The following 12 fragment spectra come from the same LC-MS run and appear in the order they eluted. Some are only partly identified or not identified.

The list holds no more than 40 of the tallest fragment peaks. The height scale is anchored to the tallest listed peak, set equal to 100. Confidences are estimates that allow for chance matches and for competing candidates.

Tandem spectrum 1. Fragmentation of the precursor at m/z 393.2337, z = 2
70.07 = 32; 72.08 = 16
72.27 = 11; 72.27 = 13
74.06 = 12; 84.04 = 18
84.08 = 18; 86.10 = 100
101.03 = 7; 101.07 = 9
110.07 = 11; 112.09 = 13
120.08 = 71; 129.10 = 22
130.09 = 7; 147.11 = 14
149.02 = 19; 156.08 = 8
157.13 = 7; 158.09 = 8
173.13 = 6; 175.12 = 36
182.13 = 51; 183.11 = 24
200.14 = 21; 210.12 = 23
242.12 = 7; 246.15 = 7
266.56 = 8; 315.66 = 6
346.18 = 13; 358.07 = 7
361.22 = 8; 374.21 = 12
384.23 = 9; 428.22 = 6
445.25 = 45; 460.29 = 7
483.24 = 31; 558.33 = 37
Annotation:
mz,ion
72.08,Imm-V
84.04,Imm-Q-NH3
86.10,Imm-L/I
101.07,a1
112.09,Imm-R-NH3
158.09,y1-NH3
175.12,y1
200.14,a2
210.12,b2-H2O
246.15,y2
374.21,y3
384.23,precursor-H2O^2
428.22,y4-NH3
445.25,y4
558.33,y5
Likeliest peptide: QVIAQAR
ID confidence: 98%
Protein match: Phosphoheptose isomerase (gmhA, A0A088ND31); Organism: Nitrospira moscoviensis

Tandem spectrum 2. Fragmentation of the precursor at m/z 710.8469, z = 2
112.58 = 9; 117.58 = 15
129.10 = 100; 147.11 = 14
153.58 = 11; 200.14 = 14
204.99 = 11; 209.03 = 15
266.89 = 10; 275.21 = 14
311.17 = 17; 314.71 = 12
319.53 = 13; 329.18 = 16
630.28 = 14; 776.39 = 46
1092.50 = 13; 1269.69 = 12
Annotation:
mz,ion
129.10,y1-H2O
147.11,y1
200.14,b2
275.21,y2
311.17,b3-H2O
329.18,b3
776.39,y7
1092.50,y10
Likeliest peptide: AKEANMPGDTMKK
ID confidence: 90%
Protein match: Probable transcriptional regulatory protein NITMOv2_0348 (NITMOv2_0348, A0A0K2G732); Organism: Nitrospira moscoviensis

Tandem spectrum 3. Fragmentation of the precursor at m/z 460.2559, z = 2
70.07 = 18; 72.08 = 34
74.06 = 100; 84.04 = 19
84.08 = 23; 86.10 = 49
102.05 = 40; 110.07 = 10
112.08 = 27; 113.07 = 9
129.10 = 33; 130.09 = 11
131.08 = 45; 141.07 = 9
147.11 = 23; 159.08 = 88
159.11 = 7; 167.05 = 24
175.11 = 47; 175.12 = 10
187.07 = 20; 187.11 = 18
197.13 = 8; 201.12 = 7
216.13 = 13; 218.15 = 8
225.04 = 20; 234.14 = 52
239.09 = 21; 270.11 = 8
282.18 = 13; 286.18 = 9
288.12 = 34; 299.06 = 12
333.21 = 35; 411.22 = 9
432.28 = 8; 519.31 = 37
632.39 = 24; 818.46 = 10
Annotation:
mz,ion
72.08,Imm-V
74.06,a1
84.04,Imm-E-H2O
84.08,Imm-K-NH3
86.10,Imm-L/I
102.05,Imm-E
129.10,y1-H2O
130.09,y1-NH3
131.08,a2
141.07,b2-H2O
147.11,y1
159.08,b2
159.11,internal-SV-CO
187.07,internal-GE
187.11,internal-SV
201.12,internal-IS
216.13,y2-H2O
234.14,y2
270.11,b3-H2O
286.18,internal-SVV
288.12,b3
333.21,y3
432.28,y4
519.31,y5
632.39,y6
818.46,y8
Likeliest peptide: TGEISVVSK
ID confidence: 99%
Protein match: Transcription termination/antitermination protein NusA (nusA, A0A0K2GIS2); Organism: Nitrospira moscoviensis

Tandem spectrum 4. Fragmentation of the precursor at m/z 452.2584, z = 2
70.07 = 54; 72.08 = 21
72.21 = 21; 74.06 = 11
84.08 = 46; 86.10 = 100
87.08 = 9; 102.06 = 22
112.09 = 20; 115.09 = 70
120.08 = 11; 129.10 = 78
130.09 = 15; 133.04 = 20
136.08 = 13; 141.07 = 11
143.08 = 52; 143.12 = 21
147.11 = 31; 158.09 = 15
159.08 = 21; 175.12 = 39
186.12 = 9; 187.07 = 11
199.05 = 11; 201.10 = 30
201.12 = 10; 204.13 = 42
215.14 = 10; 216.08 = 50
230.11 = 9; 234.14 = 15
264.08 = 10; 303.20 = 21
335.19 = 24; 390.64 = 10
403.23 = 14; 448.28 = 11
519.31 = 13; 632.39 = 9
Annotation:
mz,ion
74.06,Imm-T
84.08,Imm-K-NH3
86.10,Imm-L/I
102.06,Imm-E
115.09,a2
129.10,y1-H2O
130.09,y1-NH3
143.08,b2
147.11,y1
234.14,y2
335.19,y3
448.28,y4
519.31,y5
632.39,y6
Likeliest peptide: AAELALTSK
ID confidence: 99%
Protein match: histidine kinase (NITMOv2_2703, A0A0K2GE31); Organism: Nitrospira moscoviensis

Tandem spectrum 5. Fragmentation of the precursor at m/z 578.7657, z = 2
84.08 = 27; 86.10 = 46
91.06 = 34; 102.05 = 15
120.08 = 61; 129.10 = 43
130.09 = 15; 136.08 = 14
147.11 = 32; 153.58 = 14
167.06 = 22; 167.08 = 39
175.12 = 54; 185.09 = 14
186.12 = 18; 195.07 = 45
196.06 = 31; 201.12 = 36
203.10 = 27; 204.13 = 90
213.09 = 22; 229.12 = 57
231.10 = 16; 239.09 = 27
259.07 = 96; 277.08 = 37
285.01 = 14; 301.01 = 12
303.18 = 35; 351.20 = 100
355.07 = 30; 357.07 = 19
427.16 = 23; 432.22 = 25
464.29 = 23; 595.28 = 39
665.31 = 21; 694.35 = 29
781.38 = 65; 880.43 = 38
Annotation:
mz,ion
102.05,a1
136.08,Imm-Y
175.12,y1
213.09,b2-CH4SO
259.07,b2-H2O
277.08,b2
303.18,y2
432.22,y3
595.28,y4
694.35,y5
781.38,y6
880.43,y7
Likeliest peptide: EM[Oxidation]VSVYEQR
ID confidence: 99%
Protein match: Ribbon-helix-helix protein CopG domain-containing protein (NITMOv2_1575, A0A0K2GAV9); Organism: Nitrospira moscoviensis

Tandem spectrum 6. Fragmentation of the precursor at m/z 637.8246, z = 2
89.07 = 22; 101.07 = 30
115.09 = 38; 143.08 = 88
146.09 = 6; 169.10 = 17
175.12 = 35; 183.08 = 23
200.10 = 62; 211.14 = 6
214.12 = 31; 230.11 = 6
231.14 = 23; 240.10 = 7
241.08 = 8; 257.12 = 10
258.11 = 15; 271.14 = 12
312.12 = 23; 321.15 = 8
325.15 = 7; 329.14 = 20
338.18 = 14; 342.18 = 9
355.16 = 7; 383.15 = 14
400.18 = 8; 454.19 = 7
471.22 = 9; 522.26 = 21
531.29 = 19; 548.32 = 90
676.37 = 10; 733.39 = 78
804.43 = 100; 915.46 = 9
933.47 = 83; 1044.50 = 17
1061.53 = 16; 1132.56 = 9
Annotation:
mz,ion
101.07,Imm-Q
115.09,a2
143.08,b2
175.12,y1
200.10,internal-AQ
211.14,internal-PL
214.12,b3
230.11,internal-QE-CO
240.10,internal-QE-H2O
257.12,internal-AGQ
258.11,internal-QE
271.14,internal-AAQ
321.15,y2-NH3
325.15,b4-NH3
329.14,internal-AQE
338.18,y2
342.18,b4
400.18,internal-AAQE
454.19,b5-NH3
471.22,b5
522.26,y9-H2O^2
531.29,y4-NH3
548.32,y4
676.37,y5
733.39,y6
804.43,y7
915.46,y8-H2O
933.47,y8
1044.50,y9-NH3
1061.53,y9
1132.56,y10
Likeliest peptide: AAAQEAGQPLYR
ID confidence: 99%
Protein match: Enolase (eno, A0A0K2GFS9); Organism: Nitrospira moscoviensis

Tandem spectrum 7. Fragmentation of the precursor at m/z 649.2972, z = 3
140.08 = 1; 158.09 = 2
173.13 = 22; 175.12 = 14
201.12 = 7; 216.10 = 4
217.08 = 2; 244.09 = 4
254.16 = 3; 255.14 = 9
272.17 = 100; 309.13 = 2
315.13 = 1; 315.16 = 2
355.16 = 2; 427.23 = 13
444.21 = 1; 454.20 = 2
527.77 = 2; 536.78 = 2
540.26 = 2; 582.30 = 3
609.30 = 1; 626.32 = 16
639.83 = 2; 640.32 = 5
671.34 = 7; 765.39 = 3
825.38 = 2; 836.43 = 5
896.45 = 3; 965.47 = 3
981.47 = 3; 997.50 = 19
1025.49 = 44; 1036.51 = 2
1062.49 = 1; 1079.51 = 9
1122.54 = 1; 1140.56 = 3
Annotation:
mz,ion
216.10,y2-H2O
217.08,y2-NH3
309.13,b3
536.78,b11-H2O^2
Likeliest peptide: NGHKPAPVSTTFTDGDSQS
ID confidence: 60%

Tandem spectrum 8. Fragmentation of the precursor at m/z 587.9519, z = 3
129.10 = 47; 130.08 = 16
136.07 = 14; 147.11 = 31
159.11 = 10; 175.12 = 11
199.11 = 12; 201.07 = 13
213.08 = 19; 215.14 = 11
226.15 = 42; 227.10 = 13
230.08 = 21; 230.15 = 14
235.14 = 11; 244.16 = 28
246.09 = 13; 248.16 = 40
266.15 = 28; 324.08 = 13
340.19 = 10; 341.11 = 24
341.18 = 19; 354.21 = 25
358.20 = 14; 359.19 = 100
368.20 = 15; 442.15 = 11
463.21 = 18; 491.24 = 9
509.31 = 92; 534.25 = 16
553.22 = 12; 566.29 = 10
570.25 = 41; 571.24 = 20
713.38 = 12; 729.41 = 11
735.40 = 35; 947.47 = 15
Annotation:
mz,ion
129.10,y1-H2O
130.08,y1-NH3
147.11,y1
226.15,y2-H2O
244.16,y2
246.09,b2
266.15,internal-PPA
354.21,internal-PKQ
368.20,y7^2
509.31,y5
566.29,internal-PKQPD
735.40,y7
947.47,y9
Likeliest peptide: MNDTPKQPDPEPPAPK
ID confidence: 90%
Protein match: Uncharacterized protein (NITMOv2_0685, A0A0K2G822); Organism: Nitrospira moscoviensis

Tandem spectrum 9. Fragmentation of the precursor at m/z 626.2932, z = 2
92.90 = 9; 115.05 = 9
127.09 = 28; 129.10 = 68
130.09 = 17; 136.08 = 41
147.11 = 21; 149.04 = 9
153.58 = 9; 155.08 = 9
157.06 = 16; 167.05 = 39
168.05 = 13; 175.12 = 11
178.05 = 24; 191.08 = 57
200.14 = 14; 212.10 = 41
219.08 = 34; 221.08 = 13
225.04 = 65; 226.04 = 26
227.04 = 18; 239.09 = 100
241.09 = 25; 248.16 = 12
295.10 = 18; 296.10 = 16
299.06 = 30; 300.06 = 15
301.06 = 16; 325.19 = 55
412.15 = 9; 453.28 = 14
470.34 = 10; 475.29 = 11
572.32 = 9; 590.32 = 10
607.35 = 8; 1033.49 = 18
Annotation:
mz,ion
129.10,y1-H2O
130.09,y1-NH3
147.11,y1
155.08,b2-CH4SO
191.08,a2
212.10,b3-CH4SO
219.08,b2
248.16,y2
475.29,y4
590.32,y5
Likeliest peptide: M[Oxidation]AGGTDIDNITK
ID confidence: 90%
Protein match: YjbQ family protein (NITMOv2_0798, A0A0K2G8E6); Organism: Nitrospira moscoviensis

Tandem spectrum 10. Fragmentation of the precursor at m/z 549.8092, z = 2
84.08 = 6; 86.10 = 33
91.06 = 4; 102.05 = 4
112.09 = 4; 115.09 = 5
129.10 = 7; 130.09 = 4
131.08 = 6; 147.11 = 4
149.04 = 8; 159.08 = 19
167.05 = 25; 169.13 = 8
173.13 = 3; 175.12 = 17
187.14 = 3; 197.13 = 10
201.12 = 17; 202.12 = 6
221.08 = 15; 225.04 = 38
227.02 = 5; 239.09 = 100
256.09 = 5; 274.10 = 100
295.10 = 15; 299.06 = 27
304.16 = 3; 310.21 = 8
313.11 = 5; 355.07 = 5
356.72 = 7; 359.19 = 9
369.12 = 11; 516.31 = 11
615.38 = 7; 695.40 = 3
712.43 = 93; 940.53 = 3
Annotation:
mz,ion
86.10,Imm-L/I
102.05,Imm-E
112.09,Imm-R-NH3
131.08,a2
159.08,b2
169.13,internal-PV-CO
175.12,y1
197.13,internal-PV
256.09,b3-H2O
274.10,b3
304.16,y2
310.21,internal-IPV
356.72,y6^2
516.31,y4
615.38,y5
695.40,y6-NH3
712.43,y6
940.53,y8
Likeliest peptide: TGDIPVLVER
ID confidence: 99%
Protein match: Putative transmembrane signal transduction receptor and sigma-54 dependent response regulator (NITMOv2_0792, A0A0K2G9E2); Organism: Nitrospira moscoviensis

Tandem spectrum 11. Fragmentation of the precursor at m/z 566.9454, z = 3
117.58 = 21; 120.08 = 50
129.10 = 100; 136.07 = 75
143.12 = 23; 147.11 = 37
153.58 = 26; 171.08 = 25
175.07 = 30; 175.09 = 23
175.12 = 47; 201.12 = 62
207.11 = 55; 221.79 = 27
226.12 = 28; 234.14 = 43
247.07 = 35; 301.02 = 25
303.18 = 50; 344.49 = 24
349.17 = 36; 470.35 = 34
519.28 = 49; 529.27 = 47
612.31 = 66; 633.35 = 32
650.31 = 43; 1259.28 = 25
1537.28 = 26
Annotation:
mz,ion
129.10,y1-H2O
136.07,Imm-Y
147.11,y1
175.09,y3^2
207.11,a2
234.14,y2
349.17,y3
519.28,y5
650.31,y6
Likeliest peptide: AYTKDELEVMAVDSK
ID confidence: 90%
Protein match: ATP-citrate lyase, beta subunit (aclB, A0A0K2G827); Organism: Nitrospira moscoviensis

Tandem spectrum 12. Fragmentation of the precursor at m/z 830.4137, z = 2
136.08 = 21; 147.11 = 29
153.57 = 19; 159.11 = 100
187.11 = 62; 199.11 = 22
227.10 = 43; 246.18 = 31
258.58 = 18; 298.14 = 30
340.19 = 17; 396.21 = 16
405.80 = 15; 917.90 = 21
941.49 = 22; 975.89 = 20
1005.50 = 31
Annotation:
mz,ion
147.11,y1
159.11,a2
187.11,b2
199.11,internal-EP-CO
227.10,internal-EP
246.18,y2
298.14,b3-H2O
340.19,internal-PEI
1005.50,y8
Likeliest peptide: SVEPEINM[Oxidation]IQQEVK
ID confidence: 90%
Protein match: Sec-independent protein translocase protein TatA (tatA, A0A0K2GIN4); Organism: Nitrospira moscoviensis

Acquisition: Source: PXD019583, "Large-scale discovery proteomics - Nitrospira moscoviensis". The biological source of the sample is Nitrospira moscoviensis. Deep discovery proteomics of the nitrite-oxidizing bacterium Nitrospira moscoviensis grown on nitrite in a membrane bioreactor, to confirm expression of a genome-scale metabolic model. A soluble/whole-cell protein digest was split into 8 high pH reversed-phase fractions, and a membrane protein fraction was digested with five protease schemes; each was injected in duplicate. Experimental condition: run type: fraction series; strain: M-1; genome: NZ_CP011801.1; material: cells; medium: NOB mineral salts medium with nitrite; setting: membrane bioreactor, steady state; extract: soluble protein fraction, high pH reversed-phase fractionated; fraction: high pH fraction 2. Protease for the digest: trypsin. These spectra were measured on Q Exactive.